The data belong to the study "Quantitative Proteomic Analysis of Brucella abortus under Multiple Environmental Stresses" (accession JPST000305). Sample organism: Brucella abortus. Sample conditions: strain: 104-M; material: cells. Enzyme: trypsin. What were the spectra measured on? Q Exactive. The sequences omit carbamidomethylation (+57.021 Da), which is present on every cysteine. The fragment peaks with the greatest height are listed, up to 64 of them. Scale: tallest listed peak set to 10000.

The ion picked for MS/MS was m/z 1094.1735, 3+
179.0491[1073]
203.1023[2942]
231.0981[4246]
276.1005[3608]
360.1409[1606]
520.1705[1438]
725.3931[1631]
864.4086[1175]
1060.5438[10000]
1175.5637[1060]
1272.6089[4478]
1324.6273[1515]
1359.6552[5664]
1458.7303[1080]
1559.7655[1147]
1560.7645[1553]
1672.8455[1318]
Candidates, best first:
* TEECIYCVVDMHALTVSPDPVELMQSTR (confidence 90%)
Modifications: only the fixed ones
Elemental formula: C138H222N36O48S4
Theoretical neutral mass: 3279.4920 Da
Precursor mass error: +2.0 ppm
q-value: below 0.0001
Species: Brucella abortus
Neutral mass: 3279.499 Da
Fragment ions:
179.0491[1073] (?)
203.1023[2942] (a2)
231.0981[4246] (b2)
276.1005[3608] (?)
360.1409[1606] (b3)
520.1705[1438] (b4)
725.3931[1631] (?)
864.4086[1175] (y7)
1060.5438[10000] (y9)
1175.5637[1060] (y10)
1272.6089[4478] (y11)
1324.6273[1515] (y23(2+))
1359.6552[5664] (y12)
1458.7303[1080] (y13)
1559.7655[1147] (y14)
1560.7645[1553] (y14+i)
1672.8455[1318] (y15)